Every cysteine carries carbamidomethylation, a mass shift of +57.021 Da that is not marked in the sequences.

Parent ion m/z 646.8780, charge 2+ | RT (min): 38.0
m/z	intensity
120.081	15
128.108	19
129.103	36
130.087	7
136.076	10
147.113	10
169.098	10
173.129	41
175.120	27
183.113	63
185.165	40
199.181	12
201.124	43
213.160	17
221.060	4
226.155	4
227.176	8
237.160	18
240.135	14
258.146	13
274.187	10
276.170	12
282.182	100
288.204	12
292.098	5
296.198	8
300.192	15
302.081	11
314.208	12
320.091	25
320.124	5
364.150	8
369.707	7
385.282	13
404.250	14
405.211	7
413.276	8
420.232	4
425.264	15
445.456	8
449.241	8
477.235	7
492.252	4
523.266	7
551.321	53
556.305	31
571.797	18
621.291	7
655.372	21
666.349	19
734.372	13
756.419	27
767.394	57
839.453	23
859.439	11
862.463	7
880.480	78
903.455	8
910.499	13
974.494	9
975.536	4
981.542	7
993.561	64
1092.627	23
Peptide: VTVIITDFKEK - secure
Monoisotopic mass: 1291.7388 Da; Error: +2.1 ppm; Intensity explained: 66%; Bond coverage: 8 of 10; Protein's organism: Homo sapiens; Observed mass: 1291.741 Da
Fragment annotation: [(147.11, "y1+"), (404.25, "y3+"), (551.32, "y4+"), (666.35, "y5+"), (767.39, "y6+"), (880.48, "y7+"), (993.56, "y8+"), (1092.63, "y9+"), (201.12, "b2+"), (300.19, "b3+"), (413.28, "b4+"), (129.10, "y1-H2O+"), (130.09, "y1-NH3+"), (258.15, "y2-H2O+"), (862.46, "y7-H2O+"), (183.11, "b2-H2O+"), (282.18, "b3-H2O+"), (173.13, "a2+"), (385.28, "a4+"), (185.17, "int. VI-CO"), (199.18, "int. II-CO"), (213.16, "int. VI"), (227.18, "int. II"), (276.17, "int. FK"), (296.20, "int. TVI-H2O"), (314.21, "int. TVI"), (364.15, "int. TDF"), (405.21, "int. FKE"), (477.24, "int. ITDF"), (120.08, "F immonium")]

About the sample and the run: Species sampled: Homo sapiens. The experiment used HCD for fragmentation.